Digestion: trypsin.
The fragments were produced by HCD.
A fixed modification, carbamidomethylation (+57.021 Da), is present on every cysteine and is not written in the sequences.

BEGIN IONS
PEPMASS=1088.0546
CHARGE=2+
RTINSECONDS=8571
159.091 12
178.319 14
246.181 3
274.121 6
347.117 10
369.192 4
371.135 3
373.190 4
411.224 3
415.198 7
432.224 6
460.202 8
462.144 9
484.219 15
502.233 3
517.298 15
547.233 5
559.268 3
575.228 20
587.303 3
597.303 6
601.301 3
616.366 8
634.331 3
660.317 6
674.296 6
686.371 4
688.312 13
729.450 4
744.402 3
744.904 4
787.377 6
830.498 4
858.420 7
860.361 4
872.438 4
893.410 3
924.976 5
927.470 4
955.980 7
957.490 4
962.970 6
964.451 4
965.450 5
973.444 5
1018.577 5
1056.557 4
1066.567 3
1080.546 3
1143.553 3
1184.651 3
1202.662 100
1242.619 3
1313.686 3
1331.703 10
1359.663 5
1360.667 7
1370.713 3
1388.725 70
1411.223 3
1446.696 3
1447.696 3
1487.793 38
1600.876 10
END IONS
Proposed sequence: LDWCIVGEPSSTTLVGDVVK
Assignment confidence: almost certain
Also possible: none found
Chemical formula: C96H155N23O32S | Theoretical neutral mass: 2174.0929 Da | Precursor mass error: +0.8 ppm | Bonds covered: 12 of 19 | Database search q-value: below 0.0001 | Residues whose order the peaks leave open: L1-W3, P9-S10, S11-T12, G16-V18, V19-K20
Fragment annotation:
159.091: W immonium
246.181: y2
274.121: int(CI)
347.117: int(WC)
373.190: int(CIV)
415.198: b3
460.202: int(WCI)
462.144: int(DWC)
517.298: y5
547.233: a4
559.268: int(WCIV)
575.228: b4
587.303: int(PSSTTL)
616.366: y6
660.317: a5
688.312: b5
729.450: y7
744.402: y15++
744.904: y15++ 13C
787.377: b6
830.498: y8
872.438: y17-NH3++
973.444: b8
1018.577: y10
1184.651: y12-H2O
1202.662: y12
1313.686: y13-H2O
1331.703: y13
1370.713: y14-H2O
1388.725: y14
1487.793: y15
1600.876: y16